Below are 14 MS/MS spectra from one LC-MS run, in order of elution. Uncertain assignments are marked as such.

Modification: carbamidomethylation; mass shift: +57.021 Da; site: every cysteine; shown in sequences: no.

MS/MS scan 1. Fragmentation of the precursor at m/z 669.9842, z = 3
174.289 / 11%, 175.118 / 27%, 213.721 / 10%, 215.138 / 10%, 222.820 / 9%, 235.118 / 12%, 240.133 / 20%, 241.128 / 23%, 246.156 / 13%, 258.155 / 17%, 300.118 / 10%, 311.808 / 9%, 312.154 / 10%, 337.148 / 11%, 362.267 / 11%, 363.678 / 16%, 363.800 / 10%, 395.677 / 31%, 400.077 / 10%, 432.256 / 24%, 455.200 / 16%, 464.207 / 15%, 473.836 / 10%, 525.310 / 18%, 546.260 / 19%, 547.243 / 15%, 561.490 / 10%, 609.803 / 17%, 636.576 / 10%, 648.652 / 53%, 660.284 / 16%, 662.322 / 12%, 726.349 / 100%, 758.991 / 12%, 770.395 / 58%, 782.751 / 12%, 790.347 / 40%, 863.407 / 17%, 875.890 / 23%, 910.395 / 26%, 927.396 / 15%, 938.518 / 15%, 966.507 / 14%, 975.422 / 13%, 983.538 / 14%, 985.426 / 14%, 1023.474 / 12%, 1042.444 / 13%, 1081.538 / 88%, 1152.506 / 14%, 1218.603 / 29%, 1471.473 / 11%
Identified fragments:
- y1, 175.118
- int HP, 235.118
- b2-NH3, 241.128
- b2, 258.155
- int PVD, 312.154
- y8-CH4SO^2+, 363.678
- y8^2+, 395.677
- y9-H2O^2+, 455.200
- y9^2+, 464.207
- b5, 525.310
- y6, 546.260
- b11^2+, 609.803
- precursor-CH4SO^3+, 648.652
- y8-CH4SO, 726.349
- b7, 770.395
- y8, 790.347
- y9-CH4SO, 863.407
- y17^2+, 875.890
- y9, 927.396
- a9, 938.518
- b9, 966.507
- b10, 1081.538
- b11, 1218.603
Ranked matches:
#1 TRPVAMNPVDHPM[+15.9949]GGGE[+14.0157]GR (very low)

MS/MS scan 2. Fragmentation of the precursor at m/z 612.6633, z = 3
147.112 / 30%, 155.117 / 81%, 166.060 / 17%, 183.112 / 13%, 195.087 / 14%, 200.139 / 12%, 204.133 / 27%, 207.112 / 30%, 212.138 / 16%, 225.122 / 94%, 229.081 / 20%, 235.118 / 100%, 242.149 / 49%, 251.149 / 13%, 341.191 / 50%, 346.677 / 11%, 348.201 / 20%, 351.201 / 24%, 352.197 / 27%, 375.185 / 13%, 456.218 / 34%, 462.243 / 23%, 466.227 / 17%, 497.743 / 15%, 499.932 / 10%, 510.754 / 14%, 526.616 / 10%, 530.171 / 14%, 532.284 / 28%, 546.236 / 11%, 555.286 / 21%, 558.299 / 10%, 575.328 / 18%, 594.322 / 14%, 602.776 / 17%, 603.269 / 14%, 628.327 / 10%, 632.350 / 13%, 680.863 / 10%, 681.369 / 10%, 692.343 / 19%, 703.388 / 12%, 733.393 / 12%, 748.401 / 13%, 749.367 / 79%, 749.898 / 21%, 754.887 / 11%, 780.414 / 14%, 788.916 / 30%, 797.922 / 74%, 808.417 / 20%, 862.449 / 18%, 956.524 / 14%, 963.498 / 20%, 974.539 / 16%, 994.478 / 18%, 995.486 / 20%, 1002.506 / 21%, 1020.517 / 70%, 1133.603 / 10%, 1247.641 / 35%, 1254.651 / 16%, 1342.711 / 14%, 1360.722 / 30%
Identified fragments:
- y1, 147.112
- int GH, 195.087
- y2, 204.133
- b2-NH3, 225.122
- int PH, 235.118
- b2, 242.149
- int HL, 251.149
- y3, 341.191
- y6^2+, 346.677
- int PHL, 348.201
- b6^2+, 352.197
- y7^2+, 375.185
- y4, 456.218
- int PHLN, 462.243
- y14^3+, 499.932
- y15^3+, 532.284
- y5, 555.286
- y11-H2O^2+, 558.299
- int PHLNI, 575.328
- b12-H2O^2+, 632.350
- y13^2+, 680.863
- y13^2+ 13C, 681.369
- y6, 692.343
- b6, 703.388
- b14^2+, 748.401
- y7, 749.367
- y15-H2O^2+, 788.916
- y15^2+, 797.922
- b15-NH3^2+, 808.417
- y8, 862.449
- b9-H2O, 956.524
- y9, 963.498
- b9, 974.539
- y10-H2O, 1002.506
- y10, 1020.517
- y11, 1133.603
- y12, 1247.641
- y13-H2O, 1342.711
- y13, 1360.722
Ranked matches:
#1 [+26.0157]-SKPHLNIGTIGHVDHGK (very low)

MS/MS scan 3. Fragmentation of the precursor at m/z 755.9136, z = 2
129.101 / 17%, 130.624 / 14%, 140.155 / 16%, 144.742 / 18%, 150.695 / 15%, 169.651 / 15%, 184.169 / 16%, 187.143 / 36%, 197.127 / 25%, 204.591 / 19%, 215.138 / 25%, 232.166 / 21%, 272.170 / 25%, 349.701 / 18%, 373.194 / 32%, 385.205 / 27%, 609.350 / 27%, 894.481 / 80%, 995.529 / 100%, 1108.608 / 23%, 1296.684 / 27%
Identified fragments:
- y1-H2O, 129.101
- a2, 187.143
- b2-H2O, 197.127
- b2, 215.138
- b4-H2O, 385.205
- y4, 609.350
- y7, 894.481
- y8, 995.529
- y9, 1108.608
- y11, 1296.684
Ranked matches:
#1 LTSTITGVEMFR[+28.0313]K (low)

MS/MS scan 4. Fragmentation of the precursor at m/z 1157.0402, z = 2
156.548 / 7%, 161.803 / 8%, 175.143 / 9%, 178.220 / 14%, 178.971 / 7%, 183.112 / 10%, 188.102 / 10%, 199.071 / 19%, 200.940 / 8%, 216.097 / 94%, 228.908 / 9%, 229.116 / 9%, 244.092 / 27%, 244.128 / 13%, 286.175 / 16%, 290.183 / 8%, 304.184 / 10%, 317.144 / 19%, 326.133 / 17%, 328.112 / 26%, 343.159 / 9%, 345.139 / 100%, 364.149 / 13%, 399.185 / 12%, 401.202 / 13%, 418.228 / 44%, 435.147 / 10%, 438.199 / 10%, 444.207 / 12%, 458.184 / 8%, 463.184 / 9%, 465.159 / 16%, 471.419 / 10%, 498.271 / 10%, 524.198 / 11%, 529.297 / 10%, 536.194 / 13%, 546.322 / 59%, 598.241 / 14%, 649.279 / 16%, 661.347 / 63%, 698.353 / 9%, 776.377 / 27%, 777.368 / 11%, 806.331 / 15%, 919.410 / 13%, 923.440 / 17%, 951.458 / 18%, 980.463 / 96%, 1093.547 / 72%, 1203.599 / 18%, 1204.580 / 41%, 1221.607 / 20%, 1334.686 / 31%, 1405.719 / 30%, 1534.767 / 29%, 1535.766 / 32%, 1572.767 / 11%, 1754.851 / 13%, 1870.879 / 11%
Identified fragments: none made
Ranked matches: unassigned

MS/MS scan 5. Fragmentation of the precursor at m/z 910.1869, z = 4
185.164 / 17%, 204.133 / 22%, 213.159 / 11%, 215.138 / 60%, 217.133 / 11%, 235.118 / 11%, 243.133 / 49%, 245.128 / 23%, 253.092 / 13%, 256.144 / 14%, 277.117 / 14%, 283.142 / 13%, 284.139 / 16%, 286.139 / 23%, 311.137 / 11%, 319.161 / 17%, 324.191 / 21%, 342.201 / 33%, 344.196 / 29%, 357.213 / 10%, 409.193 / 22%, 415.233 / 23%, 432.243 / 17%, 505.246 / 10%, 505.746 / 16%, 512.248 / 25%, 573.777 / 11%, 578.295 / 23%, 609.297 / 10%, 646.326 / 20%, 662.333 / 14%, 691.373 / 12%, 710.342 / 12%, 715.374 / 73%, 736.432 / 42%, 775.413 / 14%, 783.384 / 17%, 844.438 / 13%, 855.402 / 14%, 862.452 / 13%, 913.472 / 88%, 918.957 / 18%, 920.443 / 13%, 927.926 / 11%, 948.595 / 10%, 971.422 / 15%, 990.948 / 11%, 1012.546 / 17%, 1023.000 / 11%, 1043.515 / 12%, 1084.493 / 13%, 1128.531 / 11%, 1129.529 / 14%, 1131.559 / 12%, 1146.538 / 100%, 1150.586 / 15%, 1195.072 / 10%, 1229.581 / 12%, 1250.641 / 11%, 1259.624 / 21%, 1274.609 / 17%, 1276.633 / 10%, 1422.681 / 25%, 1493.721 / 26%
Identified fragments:
- y2, 204.133
- b2, 253.092
- int LDG, 286.139
- y3, 319.161
- int GVLS, 357.213
- b3, 409.193
- y4, 432.243
- b9^2+, 505.246
- int PWLD, 512.248
- b6, 662.333
- y6, 715.374
- b7, 775.413
- b8-H2O, 844.438
- b8, 862.452
- y8, 913.472
- b20^2+, 990.948
- y9, 1012.546
- y18^2+, 1023.000
- y11, 1250.641
Ranked matches:
#1 HDRPGVLSM[+15.9949]ANSGPGTN[+0.9840]GSQFFITHVPTPWLDGK (medium)

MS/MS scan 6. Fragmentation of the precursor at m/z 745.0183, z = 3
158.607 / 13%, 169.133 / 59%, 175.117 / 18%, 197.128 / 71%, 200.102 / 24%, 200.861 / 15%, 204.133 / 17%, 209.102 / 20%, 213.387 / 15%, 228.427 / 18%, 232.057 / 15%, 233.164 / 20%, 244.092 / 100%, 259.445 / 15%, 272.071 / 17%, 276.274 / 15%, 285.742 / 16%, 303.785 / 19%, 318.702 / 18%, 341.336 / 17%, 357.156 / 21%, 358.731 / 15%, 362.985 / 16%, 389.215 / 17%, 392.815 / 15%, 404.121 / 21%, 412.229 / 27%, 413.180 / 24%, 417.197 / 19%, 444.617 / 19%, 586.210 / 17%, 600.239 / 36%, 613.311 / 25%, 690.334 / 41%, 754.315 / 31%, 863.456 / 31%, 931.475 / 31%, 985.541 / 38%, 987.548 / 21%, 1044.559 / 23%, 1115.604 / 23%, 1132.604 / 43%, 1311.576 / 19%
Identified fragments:
- a2, 169.133
- b2, 197.128
- y2, 204.133
- b3, 357.156
- int LQF, 389.215
- int CQD, 404.121
- y4, 412.229
- b5, 600.239
- y6, 690.334
- b7-H2O, 754.315
- y8, 931.475
- y9, 1044.559
- y10, 1115.604
Ranked matches:
#1 [+26.0157]-VACQDATAQM[+15.9949]ALLQFMHAGK (low)

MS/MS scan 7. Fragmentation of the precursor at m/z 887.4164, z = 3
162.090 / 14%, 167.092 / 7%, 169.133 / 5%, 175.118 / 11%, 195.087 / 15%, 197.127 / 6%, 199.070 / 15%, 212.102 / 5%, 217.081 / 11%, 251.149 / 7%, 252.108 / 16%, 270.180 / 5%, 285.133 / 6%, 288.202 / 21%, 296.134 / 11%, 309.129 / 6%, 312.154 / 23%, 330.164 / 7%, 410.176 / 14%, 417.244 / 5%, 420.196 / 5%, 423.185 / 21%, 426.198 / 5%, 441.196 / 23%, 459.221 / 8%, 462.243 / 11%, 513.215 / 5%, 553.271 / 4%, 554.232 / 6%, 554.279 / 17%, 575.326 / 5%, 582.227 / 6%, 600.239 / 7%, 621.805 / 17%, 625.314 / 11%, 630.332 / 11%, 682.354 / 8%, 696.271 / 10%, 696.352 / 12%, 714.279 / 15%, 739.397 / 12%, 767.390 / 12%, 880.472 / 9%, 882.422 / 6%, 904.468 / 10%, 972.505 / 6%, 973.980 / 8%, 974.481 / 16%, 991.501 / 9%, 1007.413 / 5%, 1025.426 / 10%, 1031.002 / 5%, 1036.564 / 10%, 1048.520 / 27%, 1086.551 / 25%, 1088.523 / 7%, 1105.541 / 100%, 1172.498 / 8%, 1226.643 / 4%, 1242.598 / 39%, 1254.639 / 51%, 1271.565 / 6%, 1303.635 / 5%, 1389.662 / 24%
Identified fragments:
- int GH-CO, 167.092
- int PV-CO, 169.133
- y1, 175.118
- int GH, 195.087
- int PV, 197.127
- int NP, 212.102
- int HN, 252.108
- int FH, 285.133
- y2, 288.202
- int TGH, 296.134
- int GHN, 309.129
- int PVD, 312.154
- int NTGH, 410.176
- y3, 417.244
- int NPVD, 426.198
- int PVDF, 459.221
- b9^2+, 513.215
- y11^2+, 553.271
- b5, 600.239
- y12^2+, 621.805
- b6-H2O, 696.271
- b6, 714.279
- y8, 904.468
- y18^2+, 973.980
- y9-NH3, 974.481
- y9, 991.501
- b9-H2O, 1007.413
- b9, 1025.426
- y19^2+, 1031.002
- y10, 1048.520
- y11-NH3, 1088.523
- y11, 1105.541
- b10, 1172.498
- y12, 1242.598
- b11, 1271.565
- y13, 1389.662
Ranked matches:
#1 [+43.0058]-FNTGHNPVDFVFHGGSGSTLEEIR (medium)

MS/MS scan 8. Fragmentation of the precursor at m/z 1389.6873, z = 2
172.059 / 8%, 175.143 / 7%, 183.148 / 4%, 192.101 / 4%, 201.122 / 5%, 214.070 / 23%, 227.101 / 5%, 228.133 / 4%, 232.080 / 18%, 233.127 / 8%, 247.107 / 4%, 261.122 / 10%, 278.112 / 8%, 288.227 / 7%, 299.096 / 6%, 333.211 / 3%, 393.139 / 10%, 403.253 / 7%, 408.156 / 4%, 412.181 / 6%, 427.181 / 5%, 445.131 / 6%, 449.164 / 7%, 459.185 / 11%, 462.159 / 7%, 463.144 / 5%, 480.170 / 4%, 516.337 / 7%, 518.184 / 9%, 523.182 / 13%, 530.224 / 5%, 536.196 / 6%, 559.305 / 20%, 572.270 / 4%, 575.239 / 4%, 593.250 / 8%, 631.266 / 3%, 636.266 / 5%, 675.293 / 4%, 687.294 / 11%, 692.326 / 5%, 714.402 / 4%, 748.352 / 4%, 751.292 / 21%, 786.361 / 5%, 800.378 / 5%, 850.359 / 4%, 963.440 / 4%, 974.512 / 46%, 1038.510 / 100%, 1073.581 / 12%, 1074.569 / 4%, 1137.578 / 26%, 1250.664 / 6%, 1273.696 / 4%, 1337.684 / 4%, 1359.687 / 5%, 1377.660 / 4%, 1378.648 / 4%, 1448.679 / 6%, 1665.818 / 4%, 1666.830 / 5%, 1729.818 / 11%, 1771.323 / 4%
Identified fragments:
- b3, 228.133
- y3, 333.211
- y5, 559.305
- y13, 1377.660
- y14, 1448.679
Ranked matches:
#1 GVAFGADSGTVALALATGEASM[+31.9898]PIPESVK (low)

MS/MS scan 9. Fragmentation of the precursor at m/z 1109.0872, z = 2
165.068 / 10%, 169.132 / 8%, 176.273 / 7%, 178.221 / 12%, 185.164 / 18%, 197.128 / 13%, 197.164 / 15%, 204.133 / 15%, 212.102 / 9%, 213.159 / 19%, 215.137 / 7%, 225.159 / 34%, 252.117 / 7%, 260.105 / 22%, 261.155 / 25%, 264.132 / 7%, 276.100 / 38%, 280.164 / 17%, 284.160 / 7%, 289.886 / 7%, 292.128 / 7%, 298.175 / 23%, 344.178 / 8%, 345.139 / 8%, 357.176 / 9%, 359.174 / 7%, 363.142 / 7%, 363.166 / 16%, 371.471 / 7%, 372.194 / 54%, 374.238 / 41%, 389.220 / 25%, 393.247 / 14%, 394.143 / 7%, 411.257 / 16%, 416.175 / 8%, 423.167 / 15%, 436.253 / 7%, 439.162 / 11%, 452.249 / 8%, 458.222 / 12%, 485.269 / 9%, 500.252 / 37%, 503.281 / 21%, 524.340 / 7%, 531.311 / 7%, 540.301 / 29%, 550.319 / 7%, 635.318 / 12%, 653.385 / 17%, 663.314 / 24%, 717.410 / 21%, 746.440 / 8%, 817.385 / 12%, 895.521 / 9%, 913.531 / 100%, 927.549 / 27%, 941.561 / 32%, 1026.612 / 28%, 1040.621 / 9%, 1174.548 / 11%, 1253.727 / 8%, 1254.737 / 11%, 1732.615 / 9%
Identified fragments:
- int PV-CO, 169.132
- int PV, 197.128
- y2, 204.133
- a2, 213.159
- int TL, 215.137
- int MQ, 260.105
- y3, 261.155
- int QY-CO, 264.132
- int PVT-H2O, 280.164
- int QY, 292.128
- int PVT, 298.175
- int TLE, 344.178
- int TEN, 345.139
- int ENI, 357.176
- int VMQ, 359.174
- int QYA, 363.166
- b3, 372.194
- y4, 374.238
- int IPVT, 411.257
- int ATEN, 416.175
- int MQY, 423.167
- int TENI, 458.222
- y5-H2O, 485.269
- b4, 500.252
- y5, 503.281
- int PVTLE, 540.301
- a5, 635.318
- int PVTLEL, 653.385
- b5, 663.314
- y7, 717.410
- b7-H2O, 817.385
- y9-H2O, 895.521
- y9, 913.531
- y10, 1026.612
- b10-NH3, 1174.548
Ranked matches:
#1 [+27.9949]-LVMQYATENIIPVTLELGGK (fairly high)
Bonds covered: 10 of 19 | Protein: Aldehyde dehydrogenase (Fjoh_2967, A5FFM7) | Residues: 242-261 | Organism: Flavobacterium johnsoniae

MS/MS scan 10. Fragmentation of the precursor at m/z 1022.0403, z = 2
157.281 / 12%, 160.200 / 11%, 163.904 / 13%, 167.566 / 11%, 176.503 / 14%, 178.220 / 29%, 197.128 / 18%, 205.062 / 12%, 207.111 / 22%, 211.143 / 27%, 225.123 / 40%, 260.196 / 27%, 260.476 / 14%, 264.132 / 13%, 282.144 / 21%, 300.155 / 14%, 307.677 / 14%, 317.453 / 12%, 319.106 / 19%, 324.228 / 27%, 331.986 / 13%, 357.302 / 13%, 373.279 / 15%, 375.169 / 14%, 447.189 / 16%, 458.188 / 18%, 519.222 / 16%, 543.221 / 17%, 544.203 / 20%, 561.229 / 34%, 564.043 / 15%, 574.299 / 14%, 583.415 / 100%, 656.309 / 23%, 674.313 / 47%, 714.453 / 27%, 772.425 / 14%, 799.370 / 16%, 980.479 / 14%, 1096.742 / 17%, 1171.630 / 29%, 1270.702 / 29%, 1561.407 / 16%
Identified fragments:
- int GM[+15.9949], 205.062
- int PL, 211.143
- b2-H2O, 225.123
- y2, 260.196
- b3-H2O, 282.144
- b3, 300.155
- int GM[+15.9949]N, 319.106
- int PLI, 324.228
- y3, 373.279
- int M[+15.9949]NL, 375.169
- b4, 447.189
- int NDLD, 458.188
- b5-H2O, 543.221
- b5-NH3, 544.203
- b5, 561.229
- y5, 583.415
- b6-H2O, 656.309
- b6, 674.313
- y6, 714.453
- y10, 1171.630
- y11, 1270.702
Ranked matches:
#1 [+42.0106]-LSGM[+15.9949]NLVVNDLDMPLIIK (fairly high)
Bonds covered: 10 of 17 | Protein: starch synthase (Fjoh_0824, A5FLQ9) | Residues: 63-80 | Organism: Flavobacterium johnsoniae

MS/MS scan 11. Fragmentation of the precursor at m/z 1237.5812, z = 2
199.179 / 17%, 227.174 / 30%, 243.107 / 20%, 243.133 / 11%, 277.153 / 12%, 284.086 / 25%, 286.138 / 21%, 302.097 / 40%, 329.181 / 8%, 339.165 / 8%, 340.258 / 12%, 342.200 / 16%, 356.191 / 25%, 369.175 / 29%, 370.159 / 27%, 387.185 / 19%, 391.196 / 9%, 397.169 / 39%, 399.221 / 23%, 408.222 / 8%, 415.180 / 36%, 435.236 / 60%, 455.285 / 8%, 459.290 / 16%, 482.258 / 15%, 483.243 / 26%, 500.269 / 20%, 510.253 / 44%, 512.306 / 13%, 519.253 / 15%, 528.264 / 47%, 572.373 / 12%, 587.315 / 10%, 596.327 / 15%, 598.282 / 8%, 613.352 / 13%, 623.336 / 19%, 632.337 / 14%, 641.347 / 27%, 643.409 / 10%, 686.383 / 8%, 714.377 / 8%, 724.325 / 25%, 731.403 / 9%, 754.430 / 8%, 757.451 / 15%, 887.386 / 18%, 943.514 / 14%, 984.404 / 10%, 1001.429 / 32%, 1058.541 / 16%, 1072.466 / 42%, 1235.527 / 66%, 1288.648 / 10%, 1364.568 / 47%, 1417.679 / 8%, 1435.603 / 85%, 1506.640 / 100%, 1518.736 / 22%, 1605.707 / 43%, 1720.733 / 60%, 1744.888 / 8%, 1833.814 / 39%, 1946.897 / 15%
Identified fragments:
- int LL-CO, 199.179
- int LL, 227.174
- b3-H2O, 284.086
- int GDL, 286.138
- b3, 302.097
- int LLL, 340.258
- int DLL, 342.200
- a4, 387.185
- b4-H2O, 397.169
- int GDLL, 399.221
- b4, 415.180
- y3, 435.236
- int DLLL, 455.285
- a5, 500.269
- b5-H2O, 510.253
- b5, 528.264
- a6, 613.352
- b6-H2O, 623.336
- b6, 641.347
- y6, 724.325
- b7, 754.430
- y7, 887.386
- y8-NH3, 984.404
- y8, 1001.429
- y9, 1072.466
- y10, 1235.527
- y11, 1364.568
- y12, 1435.603
- y13, 1506.640
- y14, 1605.707
- y15, 1720.733
- y16, 1833.814
- y17, 1946.897
Ranked matches:
#1 EGDLLLLDVAAEYANYSSDMTR[+28.0313] (fairly high)
Bonds covered: 15 of 21 | Protein: Xaa-Pro aminopeptidase (Fjoh_0688, A5FM47) | Residues: 256-277 | Organism: Flavobacterium johnsoniae

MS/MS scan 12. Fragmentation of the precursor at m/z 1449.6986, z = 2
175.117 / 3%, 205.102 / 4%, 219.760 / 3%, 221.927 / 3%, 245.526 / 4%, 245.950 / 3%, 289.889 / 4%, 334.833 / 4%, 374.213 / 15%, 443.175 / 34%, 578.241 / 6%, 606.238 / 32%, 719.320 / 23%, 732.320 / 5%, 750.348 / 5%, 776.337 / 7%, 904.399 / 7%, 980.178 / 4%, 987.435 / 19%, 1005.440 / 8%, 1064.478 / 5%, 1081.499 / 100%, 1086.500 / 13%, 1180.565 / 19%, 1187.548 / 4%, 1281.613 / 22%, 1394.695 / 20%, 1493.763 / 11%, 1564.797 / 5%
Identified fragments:
- y1, 175.117
- y3, 374.213
- b4, 443.175
- a5, 578.241
- b5, 606.238
- b6, 719.320
- y6, 750.348
- b7, 776.337
- b8, 904.399
- b9-H2O, 987.435
- b9, 1005.440
- y9-NH3, 1064.478
- y9, 1081.499
- b10-H2O, 1086.500
- y10, 1180.565
- b11-H2O, 1187.548
- y11, 1281.613
- y12, 1394.695
- y13, 1493.763
- y14, 1564.797
Ranked matches:
#1 [+26.0157]-TAEDYLGQTVTEAVITVPAYFNDAQR (fairly high)
Bonds covered: 15 of 25 | Protein: Chaperone protein DnaK (dnaK, A5FGL1) | Residues: 124-149 | Organism: Flavobacterium johnsoniae

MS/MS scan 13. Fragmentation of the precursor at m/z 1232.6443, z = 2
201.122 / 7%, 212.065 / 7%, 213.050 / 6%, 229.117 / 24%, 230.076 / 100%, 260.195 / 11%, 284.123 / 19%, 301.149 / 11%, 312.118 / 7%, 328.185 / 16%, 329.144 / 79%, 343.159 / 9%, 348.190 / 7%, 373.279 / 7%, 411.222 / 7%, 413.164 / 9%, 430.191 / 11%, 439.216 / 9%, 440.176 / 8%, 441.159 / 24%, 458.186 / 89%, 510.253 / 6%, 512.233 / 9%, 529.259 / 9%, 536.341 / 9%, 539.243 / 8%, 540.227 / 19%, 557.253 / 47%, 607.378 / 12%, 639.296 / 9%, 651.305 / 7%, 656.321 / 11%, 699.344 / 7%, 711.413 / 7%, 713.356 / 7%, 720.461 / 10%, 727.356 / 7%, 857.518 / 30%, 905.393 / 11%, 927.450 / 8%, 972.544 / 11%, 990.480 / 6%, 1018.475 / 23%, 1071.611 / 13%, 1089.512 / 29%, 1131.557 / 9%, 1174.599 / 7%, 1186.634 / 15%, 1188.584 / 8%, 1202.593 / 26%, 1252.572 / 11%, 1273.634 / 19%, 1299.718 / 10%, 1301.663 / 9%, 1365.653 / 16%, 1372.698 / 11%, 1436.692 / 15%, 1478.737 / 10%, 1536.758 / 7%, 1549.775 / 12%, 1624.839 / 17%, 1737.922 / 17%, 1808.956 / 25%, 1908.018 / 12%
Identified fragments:
- int VE-CO, 201.122
- b2-H2O, 212.065
- b2-NH3, 213.050
- int VE, 229.117
- b2, 230.076
- y2, 260.195
- a3, 301.149
- b3-NH3, 312.118
- int VEV, 328.185
- b3, 329.144
- int NVE, 343.159
- int LAY, 348.190
- y3, 373.279
- a4, 430.191
- int IN[-17.0265]DL, 439.216
- b4-H2O, 440.176
- b4-NH3, 441.159
- b4, 458.186
- a5, 529.259
- y4, 536.341
- b5-H2O, 539.243
- b5-NH3, 540.227
- b5, 557.253
- y5, 607.378
- b6-NH3, 639.296
- b6, 656.321
- y6, 720.461
- b7, 727.356
- y7, 857.518
- y8, 972.544
- y9, 1071.611
- y10, 1186.634
- y11, 1299.718
- y14, 1624.839
- y15, 1737.922
- y16, 1808.956
- y17, 1908.018
Ranked matches:
#1 DNVEVVAIN[-17.0265]DLLDVDHLAYLLK (medium)

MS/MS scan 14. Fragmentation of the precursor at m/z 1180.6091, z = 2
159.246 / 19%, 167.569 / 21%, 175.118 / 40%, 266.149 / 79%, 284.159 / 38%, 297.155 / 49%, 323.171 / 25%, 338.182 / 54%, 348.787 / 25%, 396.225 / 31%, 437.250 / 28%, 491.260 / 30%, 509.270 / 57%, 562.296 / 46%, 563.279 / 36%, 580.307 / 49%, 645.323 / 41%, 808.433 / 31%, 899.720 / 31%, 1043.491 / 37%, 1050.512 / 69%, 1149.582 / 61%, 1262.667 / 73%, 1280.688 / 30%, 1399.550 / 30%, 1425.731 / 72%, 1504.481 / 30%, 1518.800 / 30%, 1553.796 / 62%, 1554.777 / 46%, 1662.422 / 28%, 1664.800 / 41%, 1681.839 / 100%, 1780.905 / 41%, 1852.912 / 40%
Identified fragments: none made
Ranked matches: unknown

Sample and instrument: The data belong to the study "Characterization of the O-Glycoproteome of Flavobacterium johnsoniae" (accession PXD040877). organism=Flavobacterium johnsoniae UW101. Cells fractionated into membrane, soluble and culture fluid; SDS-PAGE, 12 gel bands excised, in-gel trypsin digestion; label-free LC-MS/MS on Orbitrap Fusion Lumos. The sample: strain: UW101; material: soluble fraction; extract: SDS-PAGE gel bands, trypsin digest. Proteins were subjected to digestion with trypsin. Spectra were acquired on Orbitrap Fusion Lumos.